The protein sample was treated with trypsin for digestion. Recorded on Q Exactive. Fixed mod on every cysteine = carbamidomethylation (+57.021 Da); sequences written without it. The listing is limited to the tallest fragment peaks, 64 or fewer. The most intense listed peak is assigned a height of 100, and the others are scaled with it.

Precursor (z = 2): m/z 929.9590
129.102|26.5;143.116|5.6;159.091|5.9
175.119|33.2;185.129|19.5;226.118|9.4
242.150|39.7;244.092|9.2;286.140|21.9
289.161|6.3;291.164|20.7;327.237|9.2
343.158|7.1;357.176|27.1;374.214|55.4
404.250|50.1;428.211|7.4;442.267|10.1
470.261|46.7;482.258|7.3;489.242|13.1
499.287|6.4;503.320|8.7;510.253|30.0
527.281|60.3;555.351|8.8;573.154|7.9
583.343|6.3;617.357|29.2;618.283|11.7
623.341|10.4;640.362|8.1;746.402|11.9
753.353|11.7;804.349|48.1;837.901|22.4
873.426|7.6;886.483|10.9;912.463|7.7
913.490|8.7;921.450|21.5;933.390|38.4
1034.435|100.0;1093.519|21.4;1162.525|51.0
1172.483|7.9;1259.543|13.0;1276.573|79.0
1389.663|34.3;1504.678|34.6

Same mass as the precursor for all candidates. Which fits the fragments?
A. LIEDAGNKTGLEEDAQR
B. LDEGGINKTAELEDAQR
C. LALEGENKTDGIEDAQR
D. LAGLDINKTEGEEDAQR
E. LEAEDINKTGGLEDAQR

Answer: D, LAGLDINKTEGEEDAQR.

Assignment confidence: high
Explained peaks:
175.119: y1
185.129: b2
242.150: b3
286.140: internal-GLD
343.158: internal-DIN
357.176: internal-AGLD
374.214: y3
442.267: a5
470.261: b5
489.242: y4
555.351: a6
583.343: b6
618.283: y5
804.349: y7
837.901: y15²⁺
873.426: y16²⁺
921.450: precursor-NH3²⁺
933.390: y8
1034.435: y9
1162.525: y10
1259.543: y11-NH3
1276.573: y11
1389.663: y12
1504.678: y13